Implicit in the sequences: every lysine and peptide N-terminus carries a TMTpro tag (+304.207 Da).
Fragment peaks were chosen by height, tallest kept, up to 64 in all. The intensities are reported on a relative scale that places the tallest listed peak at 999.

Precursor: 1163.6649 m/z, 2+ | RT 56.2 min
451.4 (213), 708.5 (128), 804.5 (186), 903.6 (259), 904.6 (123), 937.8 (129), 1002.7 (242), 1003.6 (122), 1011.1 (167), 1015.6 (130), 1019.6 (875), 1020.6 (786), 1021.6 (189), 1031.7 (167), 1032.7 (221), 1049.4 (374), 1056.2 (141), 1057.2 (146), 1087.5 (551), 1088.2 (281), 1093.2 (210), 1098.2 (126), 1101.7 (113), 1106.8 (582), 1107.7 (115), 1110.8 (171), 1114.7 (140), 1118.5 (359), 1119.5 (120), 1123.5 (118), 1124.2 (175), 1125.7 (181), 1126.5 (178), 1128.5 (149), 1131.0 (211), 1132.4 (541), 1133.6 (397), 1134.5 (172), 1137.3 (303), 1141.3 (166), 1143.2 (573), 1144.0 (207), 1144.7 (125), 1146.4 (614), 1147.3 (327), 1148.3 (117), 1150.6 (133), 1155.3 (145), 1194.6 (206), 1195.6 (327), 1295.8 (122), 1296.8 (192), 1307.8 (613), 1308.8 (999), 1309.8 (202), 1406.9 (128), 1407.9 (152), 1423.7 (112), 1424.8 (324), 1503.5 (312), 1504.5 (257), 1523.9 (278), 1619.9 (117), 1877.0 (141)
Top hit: QNGTVVQYLPTLQEK (confident, 99%)
Modifications: only the fixed ones
Calculated monoisotopic mass: 2325.3189 Da
Bond coverage: 7 of 14
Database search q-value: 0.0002
From protein: Nuclear pore complex protein Nup214 (NUP214, P35658)
Protein positions: 212-226
Observed mass: 2325.315 Da
Residues the ladder does not order: Q1-V5, P10-L12, Q13-E14
Peaks accounted for: 451.4 (y1), 708.5 (y3), 804.5 (b5), 903.6 (b6), 1019.6 (y6), 1031.7 (b7), 1114.7 (y7-H2O), 1194.6 (b8), 1295.8 (y8), 1307.8 (b9), 1406.9 (y9-NH3), 1423.7 (y9)

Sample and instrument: Sample source (organism): Homo sapiens. HEK293T cells were subjected to Torin1 treatment or withdrawal of single amino acids, and newly synthesized proteins were labelled with azidohomoalanine, enriched on streptavidin and quantified by TMTpro 16plex. The sample: strain: HEK293T; material: cultured cells; extract: AHA-labelled newly synthesized proteins, streptavidin enrichment. Protein cleavage by trypsin. The spectra come from Orbitrap Fusion Lumos, and fragmentation was by CID. Expect fragment mass errors of up to 0.5 m/z.